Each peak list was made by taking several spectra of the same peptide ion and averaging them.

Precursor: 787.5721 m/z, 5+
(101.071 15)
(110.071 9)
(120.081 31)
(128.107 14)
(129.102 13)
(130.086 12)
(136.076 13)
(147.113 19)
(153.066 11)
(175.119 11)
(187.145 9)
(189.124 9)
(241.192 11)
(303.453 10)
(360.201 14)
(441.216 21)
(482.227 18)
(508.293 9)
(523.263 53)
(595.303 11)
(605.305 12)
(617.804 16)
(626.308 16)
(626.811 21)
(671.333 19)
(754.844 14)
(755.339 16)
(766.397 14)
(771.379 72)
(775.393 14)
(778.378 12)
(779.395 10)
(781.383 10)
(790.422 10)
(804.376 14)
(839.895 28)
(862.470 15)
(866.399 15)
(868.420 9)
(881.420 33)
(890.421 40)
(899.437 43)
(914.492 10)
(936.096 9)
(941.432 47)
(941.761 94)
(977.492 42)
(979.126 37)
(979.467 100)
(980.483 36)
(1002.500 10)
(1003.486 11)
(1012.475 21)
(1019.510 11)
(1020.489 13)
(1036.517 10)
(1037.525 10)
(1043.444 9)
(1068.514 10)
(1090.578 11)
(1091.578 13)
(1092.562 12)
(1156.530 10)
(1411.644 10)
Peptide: AADGLWEEHRVEDVATPEGFDR(+0.98)DPELVQTFYNAR (0.85)
Elemental formula: C173H253N47O59; Theoretical neutral mass: 3932.8242 Da; Share of listed intensity explained: 55%; Order not fixed by the main ion series: A1-D13, E18-D23, P24-E25, T29-F30, N32-A33
Matched peaks: 101.071 is imm Q, 110.071 is imm H, 120.081 is imm F, 136.076 is imm Y, 175.119 is y1+, 360.201 is y3+, 441.216 is y7-H2O++, 523.263 is y4+, 626.308 is b17+++, 754.844 is b13++, 755.339 is b13++ 13C, 771.379 is y6+, 804.376 is b14++, 839.895 is b15++, 866.399 is b23+++, 881.420 is y7-H2O+, 890.421 is b16++, 899.437 is y7+, 941.761 is b25+++, 979.467 is b26+++, 980.483 is y8-H2O+, 1012.475 is b27+++, 1020.489 is y17-H2O++

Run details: Sample from Escherichia coli. Fragmented by HCD.